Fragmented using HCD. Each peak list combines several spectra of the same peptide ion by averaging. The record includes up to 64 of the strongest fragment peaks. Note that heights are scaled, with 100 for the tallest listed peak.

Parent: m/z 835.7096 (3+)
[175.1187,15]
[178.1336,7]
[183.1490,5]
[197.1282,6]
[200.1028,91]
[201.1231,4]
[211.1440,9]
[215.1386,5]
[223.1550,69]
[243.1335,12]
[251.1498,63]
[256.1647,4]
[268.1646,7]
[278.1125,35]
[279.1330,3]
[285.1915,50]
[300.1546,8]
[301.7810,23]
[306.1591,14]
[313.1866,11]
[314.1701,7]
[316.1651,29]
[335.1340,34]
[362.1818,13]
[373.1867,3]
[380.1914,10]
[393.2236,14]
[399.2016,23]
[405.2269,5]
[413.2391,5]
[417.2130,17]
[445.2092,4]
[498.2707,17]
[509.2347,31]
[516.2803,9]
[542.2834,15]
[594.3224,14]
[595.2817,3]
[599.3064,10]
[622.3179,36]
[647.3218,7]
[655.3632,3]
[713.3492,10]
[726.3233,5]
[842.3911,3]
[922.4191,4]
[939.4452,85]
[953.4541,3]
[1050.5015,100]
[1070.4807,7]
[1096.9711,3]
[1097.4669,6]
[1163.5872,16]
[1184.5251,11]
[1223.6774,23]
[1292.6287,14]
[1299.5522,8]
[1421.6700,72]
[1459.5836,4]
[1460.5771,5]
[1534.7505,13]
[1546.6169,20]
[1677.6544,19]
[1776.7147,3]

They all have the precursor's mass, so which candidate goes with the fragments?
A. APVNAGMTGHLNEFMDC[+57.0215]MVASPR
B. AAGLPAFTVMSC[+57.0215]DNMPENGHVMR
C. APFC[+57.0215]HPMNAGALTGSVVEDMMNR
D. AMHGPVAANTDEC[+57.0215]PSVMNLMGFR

Option B. Counting the matched b and y ions gives 4 for A, 19 for B, 3 for C and 2 for D.

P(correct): 99%
Explained peaks:
* 175.1187 = y1
* 200.1028 = b3
* 268.1646 = internal GLP
* 285.1915 = a4
* 300.1546 = y5++
* 306.1591 = y2
* 313.1866 = b4
* 316.1651 = internal PAF
* 405.2269 = y3
* 417.2130 = internal PAFT
* 516.2803 = internal PAFTV
* 542.2834 = y4
* 599.3064 = y5
* 647.3218 = internal PAFTVM
* 713.3492 = y6
* 842.3911 = y7
* 922.4191 = y8-NH3
* 939.4452 = y8
* 1070.4807 = y9
* 1096.9711 = y19++
* 1097.4669 = y19++ isotope
* 1184.5251 = y10
* 1299.5522 = y11
* 1459.5836 = y12
* 1460.5771 = y12 isotope
* 1546.6169 = y13
* 1677.6544 = y14
* 1776.7147 = y15